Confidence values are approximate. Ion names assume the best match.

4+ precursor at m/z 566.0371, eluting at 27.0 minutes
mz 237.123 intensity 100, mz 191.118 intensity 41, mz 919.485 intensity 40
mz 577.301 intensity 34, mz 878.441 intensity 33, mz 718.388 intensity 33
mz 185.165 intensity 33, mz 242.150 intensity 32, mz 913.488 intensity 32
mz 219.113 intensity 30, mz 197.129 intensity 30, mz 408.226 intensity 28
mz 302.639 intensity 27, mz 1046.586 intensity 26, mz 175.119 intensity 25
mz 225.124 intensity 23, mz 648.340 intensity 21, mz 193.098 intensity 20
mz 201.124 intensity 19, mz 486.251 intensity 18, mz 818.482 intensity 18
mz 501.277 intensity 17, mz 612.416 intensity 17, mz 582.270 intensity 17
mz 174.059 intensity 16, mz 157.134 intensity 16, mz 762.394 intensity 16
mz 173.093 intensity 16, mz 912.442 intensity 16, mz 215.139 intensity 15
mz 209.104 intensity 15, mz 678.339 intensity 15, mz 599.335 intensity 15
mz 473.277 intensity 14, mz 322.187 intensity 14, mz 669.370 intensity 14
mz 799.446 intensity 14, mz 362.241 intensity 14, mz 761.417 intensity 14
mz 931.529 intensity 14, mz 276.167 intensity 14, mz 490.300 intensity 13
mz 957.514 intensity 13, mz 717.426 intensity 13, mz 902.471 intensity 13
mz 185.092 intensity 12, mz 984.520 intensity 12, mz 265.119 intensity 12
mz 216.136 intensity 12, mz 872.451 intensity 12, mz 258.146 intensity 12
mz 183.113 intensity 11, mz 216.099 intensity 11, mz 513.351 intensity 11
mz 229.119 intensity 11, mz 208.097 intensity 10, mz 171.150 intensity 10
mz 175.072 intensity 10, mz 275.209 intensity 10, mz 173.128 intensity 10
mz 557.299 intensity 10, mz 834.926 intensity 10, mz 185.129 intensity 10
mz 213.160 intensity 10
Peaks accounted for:
* 275.209 = y2 +KK
* 362.241 = y3 +S
* 490.300 = y4 +Q
* 717.426 = y6 +NL
* 818.482 = y7 +T
* 1046.586 = y9 +DL
* 669.370 = y11^2 +YK
* 834.926 = y14^2 +SED
* 878.441 = y15^2 +S
* 242.150 = b2 +LQ
* 473.277 = y4-17
* 718.388 = y12-17^2
* 225.124 = b2-17
Candidates, best first:
  LQTYSSEDYKDLTNLQSKK: confident
PTMs: none
Precursor error: -1.3 ppm
Explained intensity: 21%
Bond coverage: 10 of 18
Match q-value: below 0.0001
Precursor neutral mass: 2260.119 Da
Order not fixed by the main ion series: L1-Q2, T3-Y4, S6-D8, Y9-K10, D11-L12, N14-L15
Likely co-fragmented peptide: FANSLLHAMK [z=2] - b2 219.113, y4 486.251, y5 599.335, y7 799.446, y8 913.488

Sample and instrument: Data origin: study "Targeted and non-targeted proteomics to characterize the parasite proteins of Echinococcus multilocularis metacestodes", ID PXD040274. The sample was taken from Echinococcus multilocularis. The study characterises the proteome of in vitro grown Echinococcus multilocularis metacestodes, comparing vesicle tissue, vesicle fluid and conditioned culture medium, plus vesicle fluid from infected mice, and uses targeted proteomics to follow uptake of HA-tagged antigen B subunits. Recorded for this sample: material: metacestode vesicle tissue; method: nanoLC C18, Q Exactive, data-dependent label-free. The digestion used trypsin. Fragment ions were generated by HCD.